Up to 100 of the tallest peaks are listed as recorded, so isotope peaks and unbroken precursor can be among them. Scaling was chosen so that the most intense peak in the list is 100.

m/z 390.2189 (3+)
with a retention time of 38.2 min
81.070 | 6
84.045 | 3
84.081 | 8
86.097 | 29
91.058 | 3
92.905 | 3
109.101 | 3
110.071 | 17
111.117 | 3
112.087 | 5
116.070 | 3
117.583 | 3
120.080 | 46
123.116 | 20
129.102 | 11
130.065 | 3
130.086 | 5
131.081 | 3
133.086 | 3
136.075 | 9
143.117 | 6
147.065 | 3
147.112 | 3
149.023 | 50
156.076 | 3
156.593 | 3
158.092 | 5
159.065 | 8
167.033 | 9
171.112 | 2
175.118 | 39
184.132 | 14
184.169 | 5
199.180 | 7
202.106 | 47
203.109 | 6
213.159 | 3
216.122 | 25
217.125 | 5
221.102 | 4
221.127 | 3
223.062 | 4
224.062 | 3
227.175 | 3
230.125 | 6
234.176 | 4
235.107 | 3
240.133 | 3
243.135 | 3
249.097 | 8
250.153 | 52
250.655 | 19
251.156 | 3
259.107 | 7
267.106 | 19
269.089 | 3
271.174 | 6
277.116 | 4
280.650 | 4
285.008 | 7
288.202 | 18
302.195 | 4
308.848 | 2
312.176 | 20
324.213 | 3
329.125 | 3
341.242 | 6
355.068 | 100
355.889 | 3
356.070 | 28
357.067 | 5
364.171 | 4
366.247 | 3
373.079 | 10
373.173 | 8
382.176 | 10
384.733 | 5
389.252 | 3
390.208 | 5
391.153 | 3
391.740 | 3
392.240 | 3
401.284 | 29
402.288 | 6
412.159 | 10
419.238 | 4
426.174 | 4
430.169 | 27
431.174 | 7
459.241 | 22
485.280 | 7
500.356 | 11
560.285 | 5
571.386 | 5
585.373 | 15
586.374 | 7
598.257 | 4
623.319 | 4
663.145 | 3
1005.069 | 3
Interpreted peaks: 175.118 is y1 +R, 288.202 is y2 +I, 401.284 is y3 +L, 500.356 is y4 +V, 571.386 is y5 +A, 267.106 is b2 +EH, 430.169 is b3 +Y, 598.257 is b5 +PA, 158.092 is y1-NH3, 271.174 is y2-NH3, 249.097 is b2-H2O, 412.159 is b3-H2O, 240.133 is int PAA, 84.045 is E-H2O immonium, 86.097 is L/I immonium, 110.071 is H immonium, 112.087 is R-NH3 immonium, 136.075 is Y immonium, 402.288 is y3 13C, 431.174 is b3 13C
Top hit: EHYPAAVLIR
Reliability: 0.99
Mods: none; Precursor error: -4.4 ppm; Share of listed intensity explained: 26%; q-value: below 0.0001; Measured neutral mass: 1167.635 Da

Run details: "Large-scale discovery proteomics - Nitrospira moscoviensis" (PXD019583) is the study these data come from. The sample was prepared from Nitrospira moscoviensis. Digestion was done with trypsin. The instrument in this experiment was Q Exactive.